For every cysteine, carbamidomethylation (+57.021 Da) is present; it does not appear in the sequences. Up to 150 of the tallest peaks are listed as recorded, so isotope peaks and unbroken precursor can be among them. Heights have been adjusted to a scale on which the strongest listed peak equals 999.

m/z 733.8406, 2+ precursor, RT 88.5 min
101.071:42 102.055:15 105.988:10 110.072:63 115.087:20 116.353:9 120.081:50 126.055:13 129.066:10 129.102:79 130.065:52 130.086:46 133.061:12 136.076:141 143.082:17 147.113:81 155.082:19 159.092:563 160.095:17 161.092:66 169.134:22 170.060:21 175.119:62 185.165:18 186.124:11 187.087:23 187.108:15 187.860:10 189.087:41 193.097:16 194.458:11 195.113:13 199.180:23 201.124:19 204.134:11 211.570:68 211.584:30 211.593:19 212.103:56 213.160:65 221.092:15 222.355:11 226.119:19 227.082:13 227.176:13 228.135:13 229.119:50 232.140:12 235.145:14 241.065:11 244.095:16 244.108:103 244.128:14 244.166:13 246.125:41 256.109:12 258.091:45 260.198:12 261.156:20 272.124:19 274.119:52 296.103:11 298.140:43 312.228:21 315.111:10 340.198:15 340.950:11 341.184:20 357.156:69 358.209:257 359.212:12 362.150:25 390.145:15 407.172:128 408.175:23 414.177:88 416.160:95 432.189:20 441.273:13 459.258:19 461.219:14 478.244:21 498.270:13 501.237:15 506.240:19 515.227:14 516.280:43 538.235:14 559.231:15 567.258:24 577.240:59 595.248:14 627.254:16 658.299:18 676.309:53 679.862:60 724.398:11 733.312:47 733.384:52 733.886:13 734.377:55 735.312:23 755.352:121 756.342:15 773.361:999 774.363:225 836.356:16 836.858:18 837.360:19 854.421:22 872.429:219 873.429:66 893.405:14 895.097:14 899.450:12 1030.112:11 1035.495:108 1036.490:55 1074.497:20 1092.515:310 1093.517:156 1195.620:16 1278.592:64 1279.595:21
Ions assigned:
147.11  y1
261.16  y2
358.21  y3
459.26  y4
516.28  y5
676.31  y6
773.36  y7
872.43  y8
1035.50  y9
1092.52  y10
1278.59  y11
189.09  b2
432.19  b4
595.25  b5
129.10  y1-H2O
130.09  y1-NH3
244.13  y2-NH3
340.20  y3-H2O
341.18  y3-NH3
498.27  y5-H2O
658.30  y6-H2O
755.35  y7-H2O
756.34  y7-NH3
854.42  y8-H2O
1074.50  y10-H2O
357.16  b3-H2O
414.18  b4-H2O
577.24  b5-H2O
161.09  a2
567.26  a5
193.10  int. GY-CO
212.10  int. PN
221.09  int. GY
244.11  int. WG
246.13  int. SW-CO
256.11  int. SW-H2O
258.09  int. PC
274.12  int. SW
315.11  int. PCG
407.17  int. WGY
416.16  int. PCGT
506.24  int. WGYV
627.25  int. PCGTPN
136.08  imm Y
159.09  imm W
160.10  imm W M+1
359.21  y3 M+1
408.18  int. WGY M+1
774.36  y7 M+1
873.43  y8 M+1
1036.49  y9 M+1
1093.52  y10 M+1
1279.60  y11 M+1
First choice: TSWGYVPCGTPNK [near certain]
Monoisotopic mass: 1465.6660 Da; Precursor error: +0.4 ppm; Bonds covered: 11 of 12; Observed mass: 1465.667 Da; Stretches of unproven order: T1-S2

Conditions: Sample organism: Homo sapiens. Conditions of this sample: material: stimulated saliva; extract: LysC and trypsin digest; method: nano-LC C18 reversed phase, Q Exactive HF, top12 DDA HCD. Fragmentation type: HCD.